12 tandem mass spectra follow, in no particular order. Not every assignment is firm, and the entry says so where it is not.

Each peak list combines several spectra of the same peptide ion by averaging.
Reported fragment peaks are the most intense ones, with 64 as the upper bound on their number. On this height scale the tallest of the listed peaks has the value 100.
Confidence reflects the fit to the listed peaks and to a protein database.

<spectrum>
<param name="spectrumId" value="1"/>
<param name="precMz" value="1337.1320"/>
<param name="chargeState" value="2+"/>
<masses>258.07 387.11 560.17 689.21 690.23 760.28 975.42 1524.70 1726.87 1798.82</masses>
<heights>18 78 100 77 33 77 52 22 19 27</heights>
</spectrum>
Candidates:
  QYVWEAVADSSSYVIKEETDPEK 0.60
Peak labels: 258.07 y2-H2O, 560.17 b4-NH3, 689.21 b5-NH3, 690.23 b5-NH3+i, 760.28 b6-NH3, 975.42 y8, 1524.70 y13, 1726.87 y15, 1798.82 a16

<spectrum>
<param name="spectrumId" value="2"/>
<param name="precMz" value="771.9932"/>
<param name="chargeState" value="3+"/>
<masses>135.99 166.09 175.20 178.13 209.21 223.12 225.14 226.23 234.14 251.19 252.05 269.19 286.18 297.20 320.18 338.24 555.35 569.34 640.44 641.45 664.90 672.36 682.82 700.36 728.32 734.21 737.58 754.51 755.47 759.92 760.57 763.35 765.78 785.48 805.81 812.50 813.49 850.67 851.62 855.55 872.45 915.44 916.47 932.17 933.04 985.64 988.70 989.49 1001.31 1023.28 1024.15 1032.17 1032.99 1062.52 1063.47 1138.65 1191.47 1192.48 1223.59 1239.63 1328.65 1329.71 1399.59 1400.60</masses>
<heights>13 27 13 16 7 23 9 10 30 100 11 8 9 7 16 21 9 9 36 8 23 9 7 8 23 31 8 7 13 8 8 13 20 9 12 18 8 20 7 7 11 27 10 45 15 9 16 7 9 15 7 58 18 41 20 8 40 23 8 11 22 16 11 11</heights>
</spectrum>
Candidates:
  LHSIYGN[Deamidated]EAHEFC[Carbamidomethyl]DAC[Carbamidomethyl]FSR 0.99
Mods: deamidation on N7, carbamidomethylation on C13 and carbamidomethylation on C16
Formula: C99H140N28O33S2
Calculated monoisotopic mass: 2312.9579 Da
Bonds covered: 12 of 18
Order not shown by the fragments: L1-H2, Y5-E8, C16-S18
Peak labels: 175.20 y1, 226.23 b4(2+), 251.19 b2, 320.18 b3-H2O, 338.24 b3, 569.34 y4, 640.44 y5, 641.45 y5+i, 664.90 y10(2+), 755.47 y6, 915.44 y7, 916.47 y7+i, 932.17 y15(2+), 1032.17 y17(2+), 1062.52 y8, 1063.47 y8+i, 1191.47 y9, 1192.48 y9+i, 1328.65 y10, 1329.71 y10+i, 1399.59 y11, 1400.60 y11+i

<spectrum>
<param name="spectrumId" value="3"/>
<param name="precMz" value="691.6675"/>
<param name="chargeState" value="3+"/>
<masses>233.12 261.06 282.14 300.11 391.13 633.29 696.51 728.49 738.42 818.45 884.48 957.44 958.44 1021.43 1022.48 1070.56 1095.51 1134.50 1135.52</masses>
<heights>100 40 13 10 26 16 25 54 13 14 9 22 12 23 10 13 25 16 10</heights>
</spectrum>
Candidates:
  M[Oxidation]LLEDPSHLGM[Oxidation]IALEEDK 0.90
Mods: oxidation on M1 and oxidation on M11
Formula: C88H145N21O32S2
Calculated monoisotopic mass: 2071.9806 Da
Bonds covered: 6 of 17
Order not shown by the fragments: M1-L2, L3-D5, P6-H8, G10-A13, L14-E15, E16-K18
Peak labels: 233.12 a2, 261.06 b2, 391.13 y3, 633.29 y5, 728.49 y13(2+), 1021.43 y9, 1022.48 y9+i, 1134.50 y10, 1135.52 y10+i

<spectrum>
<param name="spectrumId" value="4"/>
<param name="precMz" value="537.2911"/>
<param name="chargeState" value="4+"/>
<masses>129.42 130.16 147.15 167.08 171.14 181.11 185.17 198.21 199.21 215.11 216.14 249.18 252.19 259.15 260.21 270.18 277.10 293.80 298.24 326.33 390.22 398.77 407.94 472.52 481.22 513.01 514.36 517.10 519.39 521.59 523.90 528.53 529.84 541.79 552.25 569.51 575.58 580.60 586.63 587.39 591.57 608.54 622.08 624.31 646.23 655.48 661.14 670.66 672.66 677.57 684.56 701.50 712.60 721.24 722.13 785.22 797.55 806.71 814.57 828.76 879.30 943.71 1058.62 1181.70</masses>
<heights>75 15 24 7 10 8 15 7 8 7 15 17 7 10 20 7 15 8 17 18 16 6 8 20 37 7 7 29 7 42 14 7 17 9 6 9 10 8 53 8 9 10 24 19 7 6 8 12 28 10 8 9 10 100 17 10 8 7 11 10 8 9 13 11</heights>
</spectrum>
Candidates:
  M[Oxidation]EITSKPTALDEIDRAVLK 0.99
Mods: oxidation on M1
Formula: C92H160N24O32S
Calculated monoisotopic mass: 2145.1351 Da
Bonds covered: 14 of 18
Order not shown by the fragments: M1-E2, A9-L10, R15-V17
Peak labels: 130.16 y1-NH3, 147.15 y1, 249.18 a2, 259.15 b2-H2O, 260.21 y2, 277.10 b2, 293.80 y5(2+), 390.22 b3, 407.94 y7(2+), 472.52 y8(2+), 481.22 y13(3+), 523.90 y14(3+), 529.84 y9(2+), 622.08 y11(2+), 672.66 y12(2+), 701.50 y6, 721.24 y13(2+), 785.22 y14(2+), 797.55 y7-NH3, 814.57 y7, 828.76 y15(2+), 879.30 y16(2+), 943.71 y8, 1058.62 y9

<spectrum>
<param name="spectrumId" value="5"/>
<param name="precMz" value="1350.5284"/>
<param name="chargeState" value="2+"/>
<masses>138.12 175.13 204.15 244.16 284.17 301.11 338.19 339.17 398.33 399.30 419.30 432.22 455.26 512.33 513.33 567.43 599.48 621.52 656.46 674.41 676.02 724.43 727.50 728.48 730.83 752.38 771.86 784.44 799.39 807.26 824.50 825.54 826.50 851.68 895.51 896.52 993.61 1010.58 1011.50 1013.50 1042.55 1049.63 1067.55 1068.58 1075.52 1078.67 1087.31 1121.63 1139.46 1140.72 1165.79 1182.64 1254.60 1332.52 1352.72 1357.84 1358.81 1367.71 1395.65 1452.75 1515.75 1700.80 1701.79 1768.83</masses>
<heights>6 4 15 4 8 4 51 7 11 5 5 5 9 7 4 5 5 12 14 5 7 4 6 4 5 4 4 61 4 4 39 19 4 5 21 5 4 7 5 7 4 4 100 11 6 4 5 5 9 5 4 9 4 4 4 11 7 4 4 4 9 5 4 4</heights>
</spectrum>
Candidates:
  M[Oxidation]YQ[Deamidated]GAGEDMGGAGGM[Oxidation]DEDAPAGSGGPGPK 0.55
  MYQ[Deamidated]GAGEDM[Oxidation]GGAGGM[Oxidation]DEDAPAGSGGPGPK 0.40
Peak labels for the leading candidate: 244.16 y2, 284.17 y3-NH3, 301.11 y3, 398.33 y4, 455.26 y5, 512.33 y6, 599.48 y7, 656.46 y8, 727.50 y9, 824.50 y10, 825.54 y10+i, 895.51 y11, 896.52 y11+i, 993.61 y12-NH3, 1010.58 y12, 1011.50 y12+i, 1121.63 y13-H2O, 1139.46 y13, 1254.60 y14, 1515.75 y17, 1700.80 y20, 1701.79 y20+i

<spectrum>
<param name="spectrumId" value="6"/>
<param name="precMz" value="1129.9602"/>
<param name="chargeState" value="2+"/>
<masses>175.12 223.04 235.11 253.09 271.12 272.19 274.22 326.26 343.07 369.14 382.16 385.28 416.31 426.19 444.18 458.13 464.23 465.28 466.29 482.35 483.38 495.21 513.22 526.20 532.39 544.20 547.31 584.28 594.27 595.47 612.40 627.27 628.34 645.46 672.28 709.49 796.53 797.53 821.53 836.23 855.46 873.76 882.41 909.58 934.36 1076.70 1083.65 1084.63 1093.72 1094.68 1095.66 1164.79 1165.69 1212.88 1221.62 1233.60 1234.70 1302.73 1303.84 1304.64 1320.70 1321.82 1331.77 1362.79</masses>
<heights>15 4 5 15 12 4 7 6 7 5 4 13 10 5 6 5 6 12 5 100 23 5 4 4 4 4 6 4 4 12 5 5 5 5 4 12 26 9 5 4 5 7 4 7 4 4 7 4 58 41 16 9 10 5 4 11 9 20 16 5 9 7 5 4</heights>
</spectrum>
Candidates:
  NSS[Phospho]FGS[Phospho]TS[Phospho]SAPSLSNLPPIR 0.15
  NS[Phospho]SFGS[Phospho]TS[Phospho]SAPSLSNLPPIR 0.15
  NSS[Phospho]FGS[Phospho]TSS[Phospho]APSLSNLPPIR 0.10
  NS[Phospho]SFGS[Phospho]TSS[Phospho]APSLSNLPPIR 0.10
Peak labels for the leading candidate: 175.12 y1, 271.12 b3-H3PO4, 369.14 b3, 385.28 y3, 465.28 y4-NH3, 482.35 y4, 483.38 y4+i, 595.47 y5, 709.49 y6, 796.53 y7, 797.53 y7+i, 909.58 y8, 1076.70 y10-NH3, 1093.72 y10, 1094.68 y10+i, 1164.79 y11, 1320.70 y13-H3PO4, 1321.82 y13-H3PO4+i

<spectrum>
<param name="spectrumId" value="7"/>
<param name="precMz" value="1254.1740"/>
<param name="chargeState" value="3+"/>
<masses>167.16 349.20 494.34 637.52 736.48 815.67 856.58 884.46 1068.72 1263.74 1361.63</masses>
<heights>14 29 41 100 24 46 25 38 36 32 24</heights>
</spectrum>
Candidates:
  M[Oxidation]EANYQMPPNNAEPEGPEEGEAYEEGDYQYHR 0.35
  MEANYQM[Oxidation]PPNNAEPEGPEEGEAYEEGDYQYHR 0.20
Peak labels for the leading candidate: 736.48 b6-NH3, 884.46 b7

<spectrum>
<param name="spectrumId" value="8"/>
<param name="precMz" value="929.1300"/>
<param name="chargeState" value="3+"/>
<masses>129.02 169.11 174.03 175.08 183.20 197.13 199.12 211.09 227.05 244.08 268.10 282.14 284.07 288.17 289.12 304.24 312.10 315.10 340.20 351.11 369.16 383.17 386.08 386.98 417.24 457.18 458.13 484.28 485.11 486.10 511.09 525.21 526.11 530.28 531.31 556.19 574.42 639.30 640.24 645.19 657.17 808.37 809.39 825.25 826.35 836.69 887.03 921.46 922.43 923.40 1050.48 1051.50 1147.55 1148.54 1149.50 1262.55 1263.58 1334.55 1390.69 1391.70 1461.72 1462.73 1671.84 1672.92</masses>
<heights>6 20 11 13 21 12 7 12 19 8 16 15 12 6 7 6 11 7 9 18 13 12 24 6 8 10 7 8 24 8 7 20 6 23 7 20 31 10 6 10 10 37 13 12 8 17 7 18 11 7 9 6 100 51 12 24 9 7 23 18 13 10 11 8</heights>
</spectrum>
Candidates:
  [Acetyl]-MDPVATWGLTPLAGADPEIYDLLER 0.99
Mods: acetylation on the N-terminus
Formula: C126H193N29O40S
Calculated monoisotopic mass: 2784.3680 Da
Bonds covered: 20 of 24
Order not shown by the fragments: W7-L9, P11-L12, G14-A15
Peak labels: 174.03 b1, 175.08 y1, 289.12 b2, 304.24 y2, 386.08 b3, 386.98 b3+i, 417.24 y3, 457.18 a4, 485.11 b4, 486.10 b4+i, 530.28 y4, 531.31 y4+i, 556.19 b5, 574.42 y9(2+), 639.30 b6-H2O, 645.19 y5, 657.17 b6, 808.37 y6, 809.39 y6+i, 825.25 b7-H2O, 826.35 b7-H2O+i, 836.69 y15(2+), 887.03 y16(2+), 921.46 y7, 922.43 y7+i, 1050.48 y8, 1051.50 y8+i, 1147.55 y9, 1148.54 y9+i, 1262.55 y10, 1263.58 y10+i, 1390.69 y12, 1391.70 y12+i, 1461.72 y13, 1462.73 y13+i, 1671.84 y15, 1672.92 y15+i

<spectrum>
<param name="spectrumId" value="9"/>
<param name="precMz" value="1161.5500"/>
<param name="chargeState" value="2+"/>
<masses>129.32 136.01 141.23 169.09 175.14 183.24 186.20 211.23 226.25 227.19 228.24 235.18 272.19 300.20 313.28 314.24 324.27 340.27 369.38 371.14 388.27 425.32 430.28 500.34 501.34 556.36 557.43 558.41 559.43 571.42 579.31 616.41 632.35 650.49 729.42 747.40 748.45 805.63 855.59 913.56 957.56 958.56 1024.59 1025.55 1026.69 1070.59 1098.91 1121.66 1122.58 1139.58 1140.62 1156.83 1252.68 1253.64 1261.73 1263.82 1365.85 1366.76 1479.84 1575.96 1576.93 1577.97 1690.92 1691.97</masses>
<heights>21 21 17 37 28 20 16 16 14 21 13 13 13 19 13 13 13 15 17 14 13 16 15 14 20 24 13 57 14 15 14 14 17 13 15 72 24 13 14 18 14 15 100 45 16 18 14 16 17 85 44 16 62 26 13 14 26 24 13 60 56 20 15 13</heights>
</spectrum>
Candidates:
  PAMSGGMDPLLLN[Deamidated]GMYDQGVVR 0.90
  PAMSGGMDPLLLNGMYDQ[Deamidated]GVVR 0.05
Mods: deamidation on N13
Formula: C99H160N26O32S3
Calculated monoisotopic mass: 2321.0854 Da
Bonds covered: 12 of 21
Order not shown by the fragments: P1-A2, S4-G6, P9-L10, G14-D17, G19-V21
Peak labels for the leading candidate: 136.01 Y immonium, 141.23 a2, 169.09 b2, 175.14 y1, 272.19 a3, 300.20 b3, 369.38 b4-H2O, 430.28 y4, 501.34 b6, 558.41 y5, 559.43 y5+i, 632.35 b7, 729.42 b8-H2O, 747.40 b8, 748.45 b8+i, 957.56 b10, 1024.59 y9, 1025.55 y9+i, 1070.59 b11, 1121.66 y10-H2O, 1122.58 y10-NH3, 1139.58 y10, 1140.62 y10+i, 1252.68 y11, 1253.64 y11+i, 1365.85 y12, 1366.76 y12+i, 1575.96 y14, 1576.93 y14+i, 1690.92 y15, 1691.97 y15+i

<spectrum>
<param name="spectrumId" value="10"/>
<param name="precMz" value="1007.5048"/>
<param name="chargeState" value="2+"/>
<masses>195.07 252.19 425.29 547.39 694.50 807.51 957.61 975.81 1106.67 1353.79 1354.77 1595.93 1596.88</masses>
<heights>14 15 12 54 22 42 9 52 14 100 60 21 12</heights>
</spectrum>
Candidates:
  M[Oxidation]ASILEPSKPSYFPAMTK 0.60
Peak labels: 547.39 y5, 694.50 y6, 1353.79 y12, 1354.77 y12+i, 1595.93 y14, 1596.88 y14+i

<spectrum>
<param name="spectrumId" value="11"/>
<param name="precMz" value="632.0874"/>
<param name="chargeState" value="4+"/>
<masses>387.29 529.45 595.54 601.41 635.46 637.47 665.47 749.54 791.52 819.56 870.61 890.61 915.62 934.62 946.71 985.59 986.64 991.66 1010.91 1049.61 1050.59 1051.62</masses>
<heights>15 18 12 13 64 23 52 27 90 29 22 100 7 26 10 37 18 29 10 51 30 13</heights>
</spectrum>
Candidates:
  REELHVVKPTTSVDDALEM[Oxidation]LVK 0.90
Mods: oxidation on M19
Formula: C109H185N29O37S
Calculated monoisotopic mass: 2524.3207 Da
Bonds covered: 8 of 21
Order not shown by the fragments: R1-H5, V6-K8, P9-T10, T11-V13, A16-L17, M19-K22
Peak labels: 387.29 a3, 595.54 b10(2+), 635.46 y5, 665.47 b5, 819.56 y7, 934.62 y8, 991.66 b8, 1010.91 b18(2+), 1049.61 y9, 1050.59 y9+i

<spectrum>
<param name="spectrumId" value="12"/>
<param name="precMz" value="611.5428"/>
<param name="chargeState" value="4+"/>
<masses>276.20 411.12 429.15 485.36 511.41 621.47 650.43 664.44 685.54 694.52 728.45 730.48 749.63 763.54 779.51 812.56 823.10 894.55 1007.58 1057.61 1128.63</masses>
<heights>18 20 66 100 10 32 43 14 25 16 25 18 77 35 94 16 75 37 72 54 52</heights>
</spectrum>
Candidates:
  NPDAGSSAVM[Oxidation]GAQIAYMITHHQK 0.90
Mods: oxidation on M10
Formula: C103H163N31O34S2
Calculated monoisotopic mass: 2442.1420 Da
Bonds covered: 9 of 22
Order not shown by the fragments: N1-V9, G11-A12, T19-K23
Peak labels: 621.47 y10(2+), 650.43 y5, 685.54 y11(2+), 749.63 y13(2+), 763.54 y6, 823.10 y14(2+), 894.55 y7, 1007.58 b20-H2O(2+), 1057.61 y8, 1128.63 y9

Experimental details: Sampled organism(s): Zea mays. Fragmentation type: HCD. The fragment scans are low resolution (about ±0.5 m/z).